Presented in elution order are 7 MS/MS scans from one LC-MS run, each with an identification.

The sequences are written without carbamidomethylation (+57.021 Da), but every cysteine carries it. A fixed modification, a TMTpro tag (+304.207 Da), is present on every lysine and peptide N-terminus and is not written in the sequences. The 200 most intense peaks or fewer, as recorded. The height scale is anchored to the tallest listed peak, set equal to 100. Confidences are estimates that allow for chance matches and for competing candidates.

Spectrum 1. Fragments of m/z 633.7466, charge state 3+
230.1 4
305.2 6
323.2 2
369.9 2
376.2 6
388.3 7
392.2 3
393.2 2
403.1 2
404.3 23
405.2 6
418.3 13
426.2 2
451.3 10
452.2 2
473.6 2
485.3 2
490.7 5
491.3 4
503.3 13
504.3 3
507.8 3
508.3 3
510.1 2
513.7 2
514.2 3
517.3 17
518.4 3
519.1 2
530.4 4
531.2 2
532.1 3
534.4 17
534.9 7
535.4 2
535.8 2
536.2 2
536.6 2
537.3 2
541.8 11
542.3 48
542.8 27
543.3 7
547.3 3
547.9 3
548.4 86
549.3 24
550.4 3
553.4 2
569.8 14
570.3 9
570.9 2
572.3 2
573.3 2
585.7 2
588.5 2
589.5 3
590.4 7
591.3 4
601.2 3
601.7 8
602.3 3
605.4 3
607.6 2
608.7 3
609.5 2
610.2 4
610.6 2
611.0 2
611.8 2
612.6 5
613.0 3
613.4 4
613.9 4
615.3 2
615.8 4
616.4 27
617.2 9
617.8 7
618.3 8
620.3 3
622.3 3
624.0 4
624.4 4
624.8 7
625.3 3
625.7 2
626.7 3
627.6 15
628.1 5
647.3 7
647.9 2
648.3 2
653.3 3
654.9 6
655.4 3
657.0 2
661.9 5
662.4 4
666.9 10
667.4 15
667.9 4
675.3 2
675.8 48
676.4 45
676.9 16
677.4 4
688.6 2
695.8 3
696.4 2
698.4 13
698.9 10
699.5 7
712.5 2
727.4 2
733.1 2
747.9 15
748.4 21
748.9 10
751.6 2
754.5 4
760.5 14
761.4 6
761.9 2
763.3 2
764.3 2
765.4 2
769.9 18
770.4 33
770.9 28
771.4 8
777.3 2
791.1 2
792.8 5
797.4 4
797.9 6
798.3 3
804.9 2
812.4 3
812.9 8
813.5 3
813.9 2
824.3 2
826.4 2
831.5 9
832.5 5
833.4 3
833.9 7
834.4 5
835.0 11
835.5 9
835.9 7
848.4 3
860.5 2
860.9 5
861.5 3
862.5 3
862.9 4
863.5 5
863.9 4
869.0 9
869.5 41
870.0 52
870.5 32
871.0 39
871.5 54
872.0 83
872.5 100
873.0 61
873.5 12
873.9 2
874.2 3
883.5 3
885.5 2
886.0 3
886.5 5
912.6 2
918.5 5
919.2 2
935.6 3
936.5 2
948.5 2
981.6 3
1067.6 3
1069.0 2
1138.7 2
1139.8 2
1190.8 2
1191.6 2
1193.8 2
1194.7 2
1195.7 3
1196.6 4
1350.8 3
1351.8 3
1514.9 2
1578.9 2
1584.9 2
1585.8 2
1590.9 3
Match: VVSGIASKPK isolated at M+1 [almost certain]
Explained intensity: 22%
Interpreted peaks:
548.4 y2
675.8 b8^2
549.3 y2 isotope
404.3 b1
748.4 y9^2
534.4 y4^2
627.6 parent-18^3
760.5 b5
569.8 y5^2
503.3 b2
698.4 y8^2
418.3 y6^3
666.9 b8-18^2
451.3 y1
831.5 b6
647.3 b4
590.4 b3
761.4 b5 isotope
405.2 b1 isotope
832.5 b6 isotope
918.5 b7
504.3 b2 isotope
1350.8 b8
1351.8 b8 isotope
452.2 y1 isotope

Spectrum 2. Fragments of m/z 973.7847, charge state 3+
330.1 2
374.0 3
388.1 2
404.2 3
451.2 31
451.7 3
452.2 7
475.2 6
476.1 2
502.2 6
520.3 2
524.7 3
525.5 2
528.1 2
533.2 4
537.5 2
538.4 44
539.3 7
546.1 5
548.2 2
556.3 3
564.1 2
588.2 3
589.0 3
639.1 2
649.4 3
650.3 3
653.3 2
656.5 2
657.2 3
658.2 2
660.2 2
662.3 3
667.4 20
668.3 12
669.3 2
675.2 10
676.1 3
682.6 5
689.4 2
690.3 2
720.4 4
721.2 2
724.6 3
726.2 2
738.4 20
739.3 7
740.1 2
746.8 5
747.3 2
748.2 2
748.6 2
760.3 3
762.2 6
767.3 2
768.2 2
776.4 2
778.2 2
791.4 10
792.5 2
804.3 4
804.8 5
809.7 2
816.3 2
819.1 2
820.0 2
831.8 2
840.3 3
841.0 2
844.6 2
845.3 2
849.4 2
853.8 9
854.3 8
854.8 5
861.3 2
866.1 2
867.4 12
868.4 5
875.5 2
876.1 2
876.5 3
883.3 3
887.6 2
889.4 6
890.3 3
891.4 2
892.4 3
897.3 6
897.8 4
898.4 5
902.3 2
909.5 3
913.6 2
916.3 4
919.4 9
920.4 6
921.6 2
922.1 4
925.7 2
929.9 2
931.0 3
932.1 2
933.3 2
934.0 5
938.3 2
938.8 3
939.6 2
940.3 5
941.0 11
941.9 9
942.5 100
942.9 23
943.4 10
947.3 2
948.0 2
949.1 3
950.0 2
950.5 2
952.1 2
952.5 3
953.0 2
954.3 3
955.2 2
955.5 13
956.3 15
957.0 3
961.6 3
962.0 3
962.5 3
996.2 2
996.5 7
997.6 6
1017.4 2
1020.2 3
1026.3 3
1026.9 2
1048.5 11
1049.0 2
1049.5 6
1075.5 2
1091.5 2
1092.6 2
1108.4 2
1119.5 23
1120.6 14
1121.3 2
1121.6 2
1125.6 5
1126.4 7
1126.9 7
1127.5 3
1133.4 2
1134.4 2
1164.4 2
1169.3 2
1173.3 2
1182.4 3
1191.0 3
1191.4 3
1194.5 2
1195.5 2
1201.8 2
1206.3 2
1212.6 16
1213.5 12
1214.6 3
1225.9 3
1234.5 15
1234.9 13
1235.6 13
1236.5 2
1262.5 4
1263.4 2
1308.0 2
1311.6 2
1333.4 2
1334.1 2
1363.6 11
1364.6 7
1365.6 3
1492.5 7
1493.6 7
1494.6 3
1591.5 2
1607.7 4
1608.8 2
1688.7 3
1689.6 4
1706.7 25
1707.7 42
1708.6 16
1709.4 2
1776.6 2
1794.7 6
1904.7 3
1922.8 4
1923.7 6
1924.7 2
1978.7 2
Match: VEEEQEADEEDVSEEEAESK isolated at M+1 [almost certain]
Explained intensity: 35%
Interpreted peaks:
538.4 y2
451.2 y1
1706.7 b12
1119.5 b7
667.4 y3
738.4 y4
1212.6 y8
1234.5 b8
1120.6 b7 isotope
1234.9 b19^2
1213.5 y8 isotope
867.4 y5
1363.6 b9
1048.5 b6
791.4 b4
853.8 b12^2
919.4 b5
739.3 y4 isotope
539.3 y2 isotope
1364.6 b9 isotope
996.5 y6
920.4 b5 isotope
868.4 y5 isotope
1125.6 y7
1607.7 b11
804.3 b11^2
720.4 y4-18
1922.8 b14
1689.6 b12-18 isotope
649.4 y3-18
1688.7 b12-18
662.3 b3
404.2 b1
1194.5 y8-18
1608.8 b11 isotope
792.5 b4 isotope

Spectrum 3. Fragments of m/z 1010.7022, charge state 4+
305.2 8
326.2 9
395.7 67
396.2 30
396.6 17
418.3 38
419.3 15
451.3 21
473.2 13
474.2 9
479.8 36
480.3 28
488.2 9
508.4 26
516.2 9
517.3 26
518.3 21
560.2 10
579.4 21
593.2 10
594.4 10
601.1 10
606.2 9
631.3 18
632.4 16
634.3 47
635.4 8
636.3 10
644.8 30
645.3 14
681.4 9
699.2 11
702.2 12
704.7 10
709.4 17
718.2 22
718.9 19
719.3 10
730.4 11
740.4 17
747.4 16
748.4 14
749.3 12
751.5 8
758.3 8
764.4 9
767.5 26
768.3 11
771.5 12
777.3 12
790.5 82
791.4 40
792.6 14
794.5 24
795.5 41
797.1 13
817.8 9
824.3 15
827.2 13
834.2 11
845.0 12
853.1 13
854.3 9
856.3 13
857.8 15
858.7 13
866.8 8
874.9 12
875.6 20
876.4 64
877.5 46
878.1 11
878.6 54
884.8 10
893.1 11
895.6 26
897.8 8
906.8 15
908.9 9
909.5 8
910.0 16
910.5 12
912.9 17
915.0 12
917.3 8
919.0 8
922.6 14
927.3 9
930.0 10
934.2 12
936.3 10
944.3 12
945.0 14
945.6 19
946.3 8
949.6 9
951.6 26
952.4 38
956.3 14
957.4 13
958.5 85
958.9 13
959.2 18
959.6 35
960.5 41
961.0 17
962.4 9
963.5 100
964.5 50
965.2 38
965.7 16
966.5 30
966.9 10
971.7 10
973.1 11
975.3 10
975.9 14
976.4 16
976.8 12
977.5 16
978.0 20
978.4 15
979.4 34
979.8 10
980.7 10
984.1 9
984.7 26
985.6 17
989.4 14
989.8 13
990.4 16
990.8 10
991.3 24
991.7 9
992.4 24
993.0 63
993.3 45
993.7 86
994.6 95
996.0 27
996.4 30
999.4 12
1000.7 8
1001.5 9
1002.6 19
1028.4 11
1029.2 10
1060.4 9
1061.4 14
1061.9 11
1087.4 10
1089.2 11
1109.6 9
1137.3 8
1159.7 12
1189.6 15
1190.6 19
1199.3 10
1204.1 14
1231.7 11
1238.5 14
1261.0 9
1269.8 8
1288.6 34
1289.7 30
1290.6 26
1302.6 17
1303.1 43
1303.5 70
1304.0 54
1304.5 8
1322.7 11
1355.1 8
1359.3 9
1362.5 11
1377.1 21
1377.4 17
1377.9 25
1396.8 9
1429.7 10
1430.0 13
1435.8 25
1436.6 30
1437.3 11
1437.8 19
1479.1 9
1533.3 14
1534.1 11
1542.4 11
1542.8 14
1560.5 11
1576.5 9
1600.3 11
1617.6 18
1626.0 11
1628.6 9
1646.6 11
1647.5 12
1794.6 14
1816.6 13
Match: EAELESPEVM(ox)PEEEDEDDEDGGEEAPAPGGAGK isolated at M+1 [highly likely]
Explained intensity: 22%
Interpreted peaks:
963.5 b6
958.5 y8
790.5 y6
395.7 y6^2
876.4 b5
964.5 b6 isotope
634.3 b3
877.5 b5 isotope
791.4 y6 isotope
479.8 y8^2
1288.6 b9
1289.7 b9 isotope
508.4 y2
1435.8 b10
451.3 y1
579.4 y3
1302.6 y23^2
747.4 b4
1189.6 b8 or y21^2
636.3 y4
1060.4 y19^2 or b7
635.4 b3 isotope
1269.8 y11-18

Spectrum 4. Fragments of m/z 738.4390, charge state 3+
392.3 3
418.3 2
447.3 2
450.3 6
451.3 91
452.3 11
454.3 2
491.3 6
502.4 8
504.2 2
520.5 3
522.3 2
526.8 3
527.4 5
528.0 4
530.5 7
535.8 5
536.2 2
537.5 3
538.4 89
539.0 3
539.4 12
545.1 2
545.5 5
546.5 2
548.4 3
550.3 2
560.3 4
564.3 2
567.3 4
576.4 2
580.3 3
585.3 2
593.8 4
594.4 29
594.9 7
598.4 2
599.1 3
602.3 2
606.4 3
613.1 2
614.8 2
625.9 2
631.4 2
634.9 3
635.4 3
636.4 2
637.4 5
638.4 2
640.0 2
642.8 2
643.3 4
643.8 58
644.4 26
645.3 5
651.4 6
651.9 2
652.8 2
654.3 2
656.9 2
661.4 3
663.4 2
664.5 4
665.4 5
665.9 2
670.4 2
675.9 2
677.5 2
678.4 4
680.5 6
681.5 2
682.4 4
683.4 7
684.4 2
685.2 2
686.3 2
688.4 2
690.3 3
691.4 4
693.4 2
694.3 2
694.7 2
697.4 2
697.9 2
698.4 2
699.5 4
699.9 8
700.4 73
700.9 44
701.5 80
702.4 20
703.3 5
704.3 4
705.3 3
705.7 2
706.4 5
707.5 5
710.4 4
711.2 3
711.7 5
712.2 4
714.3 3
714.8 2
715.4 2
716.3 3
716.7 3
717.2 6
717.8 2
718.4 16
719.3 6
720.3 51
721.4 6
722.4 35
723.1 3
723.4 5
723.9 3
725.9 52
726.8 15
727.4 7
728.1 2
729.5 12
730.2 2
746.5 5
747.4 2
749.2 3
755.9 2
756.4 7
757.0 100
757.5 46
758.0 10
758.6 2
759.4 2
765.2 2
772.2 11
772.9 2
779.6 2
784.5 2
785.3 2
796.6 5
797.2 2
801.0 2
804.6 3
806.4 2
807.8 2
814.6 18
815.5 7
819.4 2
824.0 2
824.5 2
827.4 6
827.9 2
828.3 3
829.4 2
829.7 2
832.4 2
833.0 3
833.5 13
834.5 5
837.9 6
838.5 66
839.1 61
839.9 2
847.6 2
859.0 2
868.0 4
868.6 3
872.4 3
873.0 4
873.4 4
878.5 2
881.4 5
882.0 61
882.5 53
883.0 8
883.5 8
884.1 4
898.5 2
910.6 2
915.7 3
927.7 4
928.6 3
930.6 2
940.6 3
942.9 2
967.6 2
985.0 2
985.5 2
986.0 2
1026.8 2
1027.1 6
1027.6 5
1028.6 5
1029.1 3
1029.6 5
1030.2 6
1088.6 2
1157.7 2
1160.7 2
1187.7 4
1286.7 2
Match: SVGPTSPSAVVLLYSK [almost certain]
Mass error: -0.6 ppm; Explained intensity: 45%; Termini: one end was not made by the enzyme
Interpreted peaks:
757.0 b13^2
451.3 y1
538.4 y2
701.5 y3
700.4 b12^2
838.5 b14^2
882.0 b15^2
643.8 b11^2
594.4 b10^2
702.4 y3 isotope
814.6 y4
718.4 a5
833.5 b6 or y13^2
729.5 b5-17
452.3 y1 isotope
491.3 b2
746.5 b5
927.7 y5
1187.7 b10
392.3 b1
928.6 y5 isotope
548.4 b3
1026.8 y6
1286.7 b11
747.4 b5 isotope

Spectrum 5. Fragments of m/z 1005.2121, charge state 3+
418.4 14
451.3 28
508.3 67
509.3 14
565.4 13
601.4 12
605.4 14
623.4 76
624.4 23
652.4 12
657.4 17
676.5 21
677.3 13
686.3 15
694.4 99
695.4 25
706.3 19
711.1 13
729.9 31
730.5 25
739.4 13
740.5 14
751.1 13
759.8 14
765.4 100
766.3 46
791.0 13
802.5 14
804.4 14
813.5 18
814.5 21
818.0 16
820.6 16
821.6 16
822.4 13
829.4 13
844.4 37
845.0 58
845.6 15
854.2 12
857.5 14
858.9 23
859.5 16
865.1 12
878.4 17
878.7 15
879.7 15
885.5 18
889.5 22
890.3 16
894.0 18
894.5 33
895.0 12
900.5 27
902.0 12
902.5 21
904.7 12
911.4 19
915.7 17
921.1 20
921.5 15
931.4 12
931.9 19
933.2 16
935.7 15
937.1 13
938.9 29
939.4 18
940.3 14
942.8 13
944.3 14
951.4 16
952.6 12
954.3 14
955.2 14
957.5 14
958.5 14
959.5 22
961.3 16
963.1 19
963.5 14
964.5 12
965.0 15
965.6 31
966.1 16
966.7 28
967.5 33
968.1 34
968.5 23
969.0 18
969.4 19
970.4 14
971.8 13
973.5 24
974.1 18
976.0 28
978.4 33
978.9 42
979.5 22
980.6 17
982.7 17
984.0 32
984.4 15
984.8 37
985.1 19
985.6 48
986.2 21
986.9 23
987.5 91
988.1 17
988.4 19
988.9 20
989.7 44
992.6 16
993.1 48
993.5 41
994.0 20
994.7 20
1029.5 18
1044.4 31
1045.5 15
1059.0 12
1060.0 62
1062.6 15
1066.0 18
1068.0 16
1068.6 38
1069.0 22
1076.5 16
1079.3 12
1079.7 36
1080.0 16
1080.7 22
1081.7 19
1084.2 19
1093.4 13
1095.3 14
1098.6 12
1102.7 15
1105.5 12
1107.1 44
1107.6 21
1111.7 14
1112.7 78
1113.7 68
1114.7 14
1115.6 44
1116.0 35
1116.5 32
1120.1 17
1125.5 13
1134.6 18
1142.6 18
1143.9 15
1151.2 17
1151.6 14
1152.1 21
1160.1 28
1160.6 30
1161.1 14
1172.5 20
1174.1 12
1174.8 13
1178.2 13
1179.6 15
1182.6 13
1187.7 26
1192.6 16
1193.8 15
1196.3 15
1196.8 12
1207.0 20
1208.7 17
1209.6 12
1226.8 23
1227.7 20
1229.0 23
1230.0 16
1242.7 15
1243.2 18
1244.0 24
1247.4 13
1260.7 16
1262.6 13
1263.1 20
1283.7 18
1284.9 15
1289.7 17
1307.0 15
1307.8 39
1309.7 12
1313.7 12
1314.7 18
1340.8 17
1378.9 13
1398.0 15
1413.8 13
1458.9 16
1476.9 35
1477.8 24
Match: LFTFSLVNSYGTADINSLAADGK isolated at M+1 [highly likely] / LFTFSLVN(deam)SYGTADINSLAADGK [less likely]
Explained intensity: 25%
Interpreted peaks, assuming the first:
765.4 y5
694.4 y4
1112.7 b7
623.4 y3
1113.7 b7 isotope
508.3 y2
766.3 y5 isotope
1115.6 b18-18^2
1307.8 y10
844.4 b13-18^2
1079.7 y8
1476.9 b10
967.5 b15^2
965.6 y7
451.3 y1
900.5 b5
695.4 y4 isotope
1477.8 b10 isotope
624.4 y3 isotope
1226.8 b8
1227.7 b8 isotope
894.0 y15^2
813.5 b4
1208.7 b8-18
1068.0 b17^2
509.3 y2 isotope
740.5 y12^2
418.4 b1
1378.9 y11
565.4 b2
1313.7 b9
1209.6 b8-18 isotope

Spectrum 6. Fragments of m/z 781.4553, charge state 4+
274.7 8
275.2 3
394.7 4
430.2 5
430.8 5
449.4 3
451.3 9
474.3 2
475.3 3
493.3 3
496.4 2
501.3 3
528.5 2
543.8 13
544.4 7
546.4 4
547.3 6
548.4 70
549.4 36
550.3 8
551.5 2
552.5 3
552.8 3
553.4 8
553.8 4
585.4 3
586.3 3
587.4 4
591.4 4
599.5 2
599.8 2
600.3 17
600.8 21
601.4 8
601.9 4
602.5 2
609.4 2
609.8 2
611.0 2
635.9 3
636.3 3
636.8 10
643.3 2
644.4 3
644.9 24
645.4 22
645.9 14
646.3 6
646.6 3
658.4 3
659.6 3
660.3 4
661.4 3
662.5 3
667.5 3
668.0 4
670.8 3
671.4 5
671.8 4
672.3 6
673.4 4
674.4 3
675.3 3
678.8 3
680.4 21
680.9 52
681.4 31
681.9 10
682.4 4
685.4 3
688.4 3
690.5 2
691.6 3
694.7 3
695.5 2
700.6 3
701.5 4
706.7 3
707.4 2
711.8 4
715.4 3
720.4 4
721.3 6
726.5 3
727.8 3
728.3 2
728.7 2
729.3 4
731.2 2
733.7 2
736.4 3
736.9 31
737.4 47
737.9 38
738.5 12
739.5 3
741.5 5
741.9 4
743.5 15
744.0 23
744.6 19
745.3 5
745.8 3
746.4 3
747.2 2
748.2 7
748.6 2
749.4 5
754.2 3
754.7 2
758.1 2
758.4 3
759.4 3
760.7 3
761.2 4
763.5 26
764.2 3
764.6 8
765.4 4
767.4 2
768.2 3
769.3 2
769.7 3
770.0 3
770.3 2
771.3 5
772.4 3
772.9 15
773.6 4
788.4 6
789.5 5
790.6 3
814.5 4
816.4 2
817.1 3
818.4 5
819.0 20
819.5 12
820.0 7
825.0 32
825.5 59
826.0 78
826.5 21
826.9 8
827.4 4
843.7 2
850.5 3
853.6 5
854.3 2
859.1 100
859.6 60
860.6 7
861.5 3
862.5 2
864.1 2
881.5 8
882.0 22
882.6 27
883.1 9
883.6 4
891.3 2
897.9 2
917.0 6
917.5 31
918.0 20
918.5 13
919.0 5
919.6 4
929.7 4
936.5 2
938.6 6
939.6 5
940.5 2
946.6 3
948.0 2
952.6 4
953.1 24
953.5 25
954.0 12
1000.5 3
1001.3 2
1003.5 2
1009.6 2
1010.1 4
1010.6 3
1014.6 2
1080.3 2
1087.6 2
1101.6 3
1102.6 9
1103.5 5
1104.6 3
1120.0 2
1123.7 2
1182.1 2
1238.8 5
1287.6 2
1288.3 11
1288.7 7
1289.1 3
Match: VAALEASGTLAALYPVAFSSHLVPK isolated at M+2 [almost certain]
Explained intensity: 22%
Interpreted peaks:
548.4 y2
859.6 b6
825.5 y12^2
680.9 b12^2
737.4 b13^2
917.5 y14^2
743.5 y11^2 or y4-17
1288.3 y22^2
451.3 y1
881.5 y13^2
860.6 b6 isotope
546.4 b3
946.6 b7
475.3 b2

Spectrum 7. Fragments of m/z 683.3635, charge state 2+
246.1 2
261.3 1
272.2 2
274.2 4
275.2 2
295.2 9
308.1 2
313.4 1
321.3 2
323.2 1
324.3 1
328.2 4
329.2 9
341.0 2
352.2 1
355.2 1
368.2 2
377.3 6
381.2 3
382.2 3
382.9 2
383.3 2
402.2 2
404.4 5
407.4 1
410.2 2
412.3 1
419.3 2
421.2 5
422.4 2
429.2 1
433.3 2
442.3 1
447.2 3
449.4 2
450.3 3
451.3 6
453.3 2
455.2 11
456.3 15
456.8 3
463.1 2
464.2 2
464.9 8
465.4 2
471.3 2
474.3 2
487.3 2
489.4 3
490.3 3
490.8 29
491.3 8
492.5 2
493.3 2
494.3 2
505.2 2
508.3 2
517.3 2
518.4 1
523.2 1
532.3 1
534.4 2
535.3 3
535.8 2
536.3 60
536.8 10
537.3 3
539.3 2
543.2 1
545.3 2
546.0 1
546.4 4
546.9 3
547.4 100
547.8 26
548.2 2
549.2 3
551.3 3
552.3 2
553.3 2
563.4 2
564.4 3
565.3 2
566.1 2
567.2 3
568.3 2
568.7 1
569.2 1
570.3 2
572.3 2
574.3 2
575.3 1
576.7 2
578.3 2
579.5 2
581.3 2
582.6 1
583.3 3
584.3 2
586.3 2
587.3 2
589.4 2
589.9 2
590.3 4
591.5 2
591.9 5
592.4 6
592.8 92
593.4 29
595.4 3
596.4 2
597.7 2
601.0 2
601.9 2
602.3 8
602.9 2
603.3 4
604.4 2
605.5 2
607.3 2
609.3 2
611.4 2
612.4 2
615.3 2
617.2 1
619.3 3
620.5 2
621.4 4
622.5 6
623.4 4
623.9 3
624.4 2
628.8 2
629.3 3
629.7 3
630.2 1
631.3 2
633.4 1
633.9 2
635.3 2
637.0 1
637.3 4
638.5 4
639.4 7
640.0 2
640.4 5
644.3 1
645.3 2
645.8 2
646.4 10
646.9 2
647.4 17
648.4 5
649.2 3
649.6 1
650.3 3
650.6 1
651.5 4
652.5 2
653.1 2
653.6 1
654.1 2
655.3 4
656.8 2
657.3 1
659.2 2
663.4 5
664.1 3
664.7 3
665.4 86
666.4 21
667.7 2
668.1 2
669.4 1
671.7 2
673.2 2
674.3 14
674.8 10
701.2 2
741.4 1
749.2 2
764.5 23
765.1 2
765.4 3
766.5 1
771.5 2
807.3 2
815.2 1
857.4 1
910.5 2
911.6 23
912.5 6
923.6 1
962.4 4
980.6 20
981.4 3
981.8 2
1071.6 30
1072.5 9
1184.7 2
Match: VFNVFCLY [almost certain]
Mass error: +0.1 ppm; Explained intensity: 25%; Termini: one end was not made by the enzyme
Interpreted peaks:
665.4 b3
1071.6 b6
764.5 b4
911.6 b5
666.4 b3 isotope
647.4 b3-18
674.3 parent-18^2
455.2 y3
295.2 y2
1072.5 b6 isotope
602.3 y4
912.5 b5 isotope
404.4 b1
962.4 y7
551.3 b2
1184.7 b7

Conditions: Organism: Homo sapiens. Experimental condition: strain: Ramos; material: cells; extract: streptavidin enrichment of probe-labelled proteins (protein-directed ABPP); method: TMT multiplex, MS3, Orbitrap; multiplexed conditions: DMSO or competitors FWG-1A, FWG-1B, FWG-2A, FWG-2B (50 µM, 3 h) followed by alkyne probes FWG-3A, FWG-3B, FWG-4A, FWG-4B (10 µM, 1 h); fraction: 01. The protein sample was treated with trypsin for digestion. Acquired with CID fragmentation. The fragment scans are low resolution (about ±0.5 m/z).